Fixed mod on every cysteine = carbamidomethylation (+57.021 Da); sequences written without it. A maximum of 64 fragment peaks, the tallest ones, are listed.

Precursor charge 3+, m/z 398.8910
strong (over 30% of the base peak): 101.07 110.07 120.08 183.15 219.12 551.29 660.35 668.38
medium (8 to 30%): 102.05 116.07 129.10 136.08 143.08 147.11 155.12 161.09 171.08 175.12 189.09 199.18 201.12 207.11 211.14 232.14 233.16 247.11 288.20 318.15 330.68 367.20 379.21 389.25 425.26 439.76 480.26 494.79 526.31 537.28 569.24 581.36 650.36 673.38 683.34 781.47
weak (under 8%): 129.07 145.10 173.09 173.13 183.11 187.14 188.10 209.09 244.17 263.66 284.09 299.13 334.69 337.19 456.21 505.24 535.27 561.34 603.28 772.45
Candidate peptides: {"STQPLSGVHLR": "99%"}
Calculated monoisotopic mass: 1193.6517 Da | Precursor mass error: -0.4 ppm | Precursor neutral mass: 1193.651 Da | Termini: one end was not made by the enzyme
Assignments: 668.38 is y(6); 101.07 is Imm-Q; 110.07 is Imm-H; 781.47 is y(7); 175.12 is y(1); 171.08 is b(2)-H2O; 161.09 is a(2); 189.09 is b(2); 425.26 is y(3); 288.20 is y(2); 581.36 is y(5); 439.76 is y(8)++; 494.79 is y(9)-H2O++; 299.13 is b(3)-H2O; 334.69 is y(6)++

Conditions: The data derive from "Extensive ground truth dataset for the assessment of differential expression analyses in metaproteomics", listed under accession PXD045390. Enzymatic digestion was performed using trypsin. The measurements used Orbitrap Exploris 480 as the mass spectrometer and HCD for fragmentation.